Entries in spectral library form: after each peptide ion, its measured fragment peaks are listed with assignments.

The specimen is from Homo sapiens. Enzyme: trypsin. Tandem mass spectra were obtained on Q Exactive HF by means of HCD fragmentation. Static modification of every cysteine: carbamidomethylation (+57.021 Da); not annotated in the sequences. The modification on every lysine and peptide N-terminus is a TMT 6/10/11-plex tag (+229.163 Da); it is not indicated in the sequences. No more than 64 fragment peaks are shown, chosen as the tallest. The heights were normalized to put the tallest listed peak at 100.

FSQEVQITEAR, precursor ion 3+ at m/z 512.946
[110.072]=16
[112.087]=7 [Imm-R-NH3]
[114.066]=7
[115.087]=8
[116.071]=8
[120.081]=21 [Imm-F]
[136.076]=17
[158.092]=21 [y1-NH3]
[173.150]=7
[175.119]=52 [y1]
[183.113]=13
[185.127]=12
[196.144]=11
[197.128]=15
[203.103]=7 [internal TE-CO]
[213.087]=6 [internal TE-H2O]
[214.155]=11
[228.134]=7 [internal VQ]
[229.129]=19 [y2-NH3]
[230.170]=68 [intact tag]
[230.177]=24
[231.097]=15 [internal TE]
[241.082]=13
[246.156]=64 [y2]
[287.190]=7
[301.243]=8
[326.171]=10
[329.237]=10
[340.161]=6
[349.243]=11 [a1]
[350.192]=6 [y6-H2O^2]
[375.199]=10 [y3]
[376.275]=18
[377.238]=32 [b1]
[384.296]=15
[400.275]=12
[416.241]=15
[426.291]=7
[436.276]=9 [a2]
[446.260]=15 [b2-H2O]
[463.287]=10
[464.271]=43 [b2]
[476.246]=43 [y4]
[481.297]=28
[485.293]=39
[495.328]=7
[505.318]=8
[564.334]=23 [a3]
[574.321]=9 [b3-H2O]
[579.299]=7
[589.331]=39 [y5]
[592.329]=70 [b3]
[613.321]=6
[676.349]=6
[693.377]=47 [a4]
[694.327]=53
[699.378]=11 [y6-H2O]
[700.361]=21 [y6-NH3]
[704.345]=6 [b4-NH3]
[717.389]=40 [y6]
[721.372]=100 [b4]
[820.441]=11 [b5]
[825.366]=6
[908.404]=12
How sure: 0.99

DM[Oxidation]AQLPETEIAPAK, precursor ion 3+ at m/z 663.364
[141.102]=9 [internal AP-CO]
[169.097]=4 [internal AP]
[173.149]=3
[175.119]=2
[185.092]=3
[199.108]=15 [internal PE-CO]
[203.102]=3 [internal ET-CO]
[208.676]=6
[213.087]=7 [internal ET-H2O]
[215.139]=3
[227.102]=30 [internal PE]
[230.170]=29 [intact tag]
[230.176]=3
[231.097]=11 [internal ET]
[246.620]=3
[272.686]=19 [y3^2]
[282.138]=3
[284.124]=4
[288.203]=2
[290.652]=7
[292.128]=2
[310.139]=46 [internal PET-H2O]
[314.169]=2 [internal EIA]
[328.150]=13 [internal PET]
[344.181]=2 [internal TEI]
[345.197]=7 [b1]
[346.167]=7
[376.275]=53 [y1]
[390.246]=3
[402.710]=5
[411.187]=3
[413.166]=2
[423.223]=2
[428.233]=4 [b2-CH4SO]
[429.198]=3
[439.182]=10
[447.312]=34 [y2]
[457.192]=9 [internal PETE]
[457.296]=3
[471.275]=2 [y7-NH3^2]
[492.232]=12 [b2]
[499.271]=6 [b3-CH4SO]
[516.298]=5
[535.275]=3 [a3]
[544.365]=100 [y3]
[563.269]=14 [b3]
[580.296]=3
[599.335]=13
[615.402]=35 [y4]
[627.329]=44 [b4-CH4SO]
[691.328]=79 [b4]
[696.426]=3
[712.419]=12
[728.486]=6 [y5]
[740.413]=31 [y12-NH3^2]
[776.417]=20 [a5]
[804.412]=79 [b5]
[966.508]=4 [b7-CH4SO]
[1030.509]=4 [b7]
[1049.545]=2
[1113.543]=3 [b8-H2O]
[1168.610]=3
[1196.600]=2 [b9-CH4SO]
[1260.595]=3 [b9]
How sure: 0.99

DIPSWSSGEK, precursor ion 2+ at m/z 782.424
[110.072]=3
[133.043]=2
[158.092]=3
[159.092]=6 [Imm-W]
[173.150]=7
[175.119]=9
[175.156]=3
[176.160]=4
[185.092]=3 [internal PS]
[186.153]=6
[188.160]=6
[229.167]=2
[230.170]=56 [intact tag]
[230.176]=7
[248.181]=5
[273.212]=15
[287.191]=4
[303.222]=5
[318.123]=6
[331.217]=11
[335.150]=3
[342.697]=3
[344.193]=4
[345.197]=100 [b1]
[361.198]=3
[374.260]=2
[376.276]=18 [y1]
[402.254]=4
[419.171]=3
[430.286]=29 [a2]
[436.197]=2
[458.281]=23 [b2]
[505.255]=3
[505.318]=3 [y2]
[516.298]=13
[549.281]=27
[555.334]=2 [b3]
[562.340]=10 [y3]
[587.372]=5
[614.371]=2 [a4]
[615.366]=7
[642.366]=7 [b4]
[649.371]=13 [y4]
[684.388]=5
[702.398]=9
[736.403]=14 [y5]
[800.450]=5 [a5]
[801.466]=6
[828.445]=2 [b5]
[900.534]=2
[922.483]=5 [y6]
[949.485]=4
[1009.515]=6 [y7]
[1015.562]=10
[1088.557]=3 [y8-H2O]
[1106.567]=25 [y8]
[1162.588]=2
[1219.652]=4 [y9]
[1233.625]=3
[1334.673]=3
[1405.712]=6
[1406.712]=8
[1408.722]=5
[1409.717]=11
How sure: 0.99

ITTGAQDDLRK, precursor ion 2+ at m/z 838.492
[155.126]=2
[159.133]=2
[173.150]=4
[175.119]=3
[175.156]=2
[176.160]=4
[186.153]=4
[188.160]=6
[208.626]=5
[229.167]=4
[230.170]=100 [intact tag]
[230.176]=5
[253.166]=4
[270.192]=5 [internal LR]
[288.203]=18
[315.259]=29 [a1]
[323.234]=3
[343.254]=28 [b1]
[376.276]=31 [y1]
[400.276]=4
[403.230]=3
[416.308]=2 [a2]
[444.302]=13 [b2]
[488.334]=2
[501.324]=2
[517.356]=2 [a3]
[530.314]=4
[532.378]=2 [y2]
[545.350]=5 [b3]
[602.372]=8 [b4]
[616.844]=3 [y9^2]
[628.434]=17 [y3-NH3]
[629.383]=3
[645.417]=3 [a5]
[645.461]=63 [y3]
[659.862]=11
[673.409]=6 [b5]
[743.460]=6 [y4-NH3]
[760.488]=20 [y4]
[783.504]=4
[789.480]=4
[801.465]=3 [b6]
[829.484]=4 [precursor-H2O^2]
[829.978]=8 [precursor-NH3^2]
[858.488]=3 [y5-NH3]
[916.493]=13 [b7]
[949.579]=3
[976.468]=6
[1031.521]=23 [b8]
[1074.609]=2 [y7]
[1131.631]=7 [y8]
[1161.593]=3
[1232.678]=6 [y9]
[1258.688]=2
[1316.705]=4 [y10-NH3]
[1318.717]=3
[1333.727]=17 [y10]
[1446.811]=5
[1474.824]=2
[1500.826]=4
[1501.825]=6
[1517.849]=11
[1518.847]=18
[1520.858]=12
How sure: 0.99

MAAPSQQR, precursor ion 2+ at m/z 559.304
[110.072]=11
[112.087]=9 [Imm-R-NH3]
[115.087]=4
[116.071]=7
[158.093]=13 [y1-NH3]
[173.150]=7
[175.119]=33 [y1]
[175.156]=3
[176.160]=7
[185.092]=4
[185.127]=6
[186.153]=6
[188.160]=11
[209.198]=8
[230.170]=100 [intact tag]
[230.176]=9
[248.181]=19
[248.187]=5
[268.141]=4
[269.124]=4
[273.212]=4
[286.151]=6 [y2-NH3]
[295.140]=8 [internal PSQ-H2O]
[301.207]=3
[303.177]=4 [y2]
[313.151]=7 [internal PSQ]
[317.202]=4
[330.177]=4
[333.216]=10 [a1]
[358.229]=3
[361.211]=20 [b1]
[376.276]=13
[380.157]=5
[404.253]=5 [a2]
[431.271]=4
[432.248]=33 [b2]
[441.209]=6 [internal PSQQ]
[458.235]=3
[463.256]=11
[475.290]=7 [a3]
[502.308]=7
[503.285]=53 [b3]
[550.846]=6
[555.288]=4
[581.269]=3
[598.295]=14 [y5-NH3]
[615.321]=12 [y5]
[659.374]=3 [a5]
[669.360]=5 [b5-H2O]
[686.360]=8 [y6]
[687.370]=10 [b5]
[704.397]=4
[731.424]=4
[757.395]=14 [y7]
[787.435]=4 [a6]
[815.429]=4 [b6]
[888.434]=8
[942.450]=4
[945.460]=4
[959.473]=19
[960.474]=24
[960.581]=4
[962.483]=15
[963.480]=25
How sure: 0.99